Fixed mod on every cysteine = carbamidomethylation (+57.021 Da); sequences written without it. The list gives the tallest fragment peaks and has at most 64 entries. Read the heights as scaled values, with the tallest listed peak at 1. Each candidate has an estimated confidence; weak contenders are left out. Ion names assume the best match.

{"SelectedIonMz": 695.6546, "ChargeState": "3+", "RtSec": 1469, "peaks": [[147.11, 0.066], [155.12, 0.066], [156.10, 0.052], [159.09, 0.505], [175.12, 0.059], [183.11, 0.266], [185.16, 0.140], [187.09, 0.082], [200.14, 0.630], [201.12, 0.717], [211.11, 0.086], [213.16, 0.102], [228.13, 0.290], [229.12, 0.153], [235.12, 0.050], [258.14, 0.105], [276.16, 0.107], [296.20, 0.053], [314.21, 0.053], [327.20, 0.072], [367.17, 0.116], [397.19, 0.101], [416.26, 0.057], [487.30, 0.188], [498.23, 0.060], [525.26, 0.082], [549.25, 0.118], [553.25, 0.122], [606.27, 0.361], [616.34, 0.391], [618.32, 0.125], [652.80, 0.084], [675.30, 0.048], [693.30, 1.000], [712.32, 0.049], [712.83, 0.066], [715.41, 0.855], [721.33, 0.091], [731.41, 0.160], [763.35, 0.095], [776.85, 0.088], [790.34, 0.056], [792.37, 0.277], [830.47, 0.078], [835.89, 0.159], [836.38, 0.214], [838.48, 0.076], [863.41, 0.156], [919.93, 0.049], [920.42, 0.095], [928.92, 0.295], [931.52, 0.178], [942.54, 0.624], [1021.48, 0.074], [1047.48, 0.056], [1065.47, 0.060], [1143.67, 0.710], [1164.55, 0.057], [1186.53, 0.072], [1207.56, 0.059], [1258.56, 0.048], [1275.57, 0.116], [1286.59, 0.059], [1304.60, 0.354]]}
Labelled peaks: y7 = 693.30; a2 = 201.12; imm. W = 159.09; y6 = 606.27; y14 = 1304.60; y18++ = 928.92; y8 = 792.37; y17++ isotope = 836.38; y17++ = 835.89; y9 = 863.41; b2 = 229.12; internal-WTQH = 553.25; y5 = 549.25; internal-TQH = 367.17; b12-H2O = 1275.57; y2 = 276.16; y2-H2O = 258.14; b3-H2O = 397.19; y18-NH3++ = 920.42; b6-H2O = 763.35; y15++ = 721.33; y16-NH3++ = 776.85; b2-H2O = 211.11; y14++ = 652.80; y11 = 1021.48; y1 = 147.11; y15-H2O++ isotope = 712.83; b4-H2O = 498.23; y14-H2O = 1286.59; internal-HP = 235.12; y15-H2O++ = 712.32; y18-H2O++ = 919.93; y7-H2O = 675.30
Top hit: EVWTQHPGEGTAVSGGSEEK - near certain, 99%
Modifications: none; Molecular formula: C88H133N25O34; Error: -1.3 ppm; Intensity explained: 51%; Bonds covered: 12 of 19; Stretches of unproven order: E1-V2, T4-Q5, P7-E9, G10-T11, G16-E18

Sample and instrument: Origin (species): Mus musculus. Digested with trypsin. Acquisition details: instrument Q Exactive, fragmentation HCD.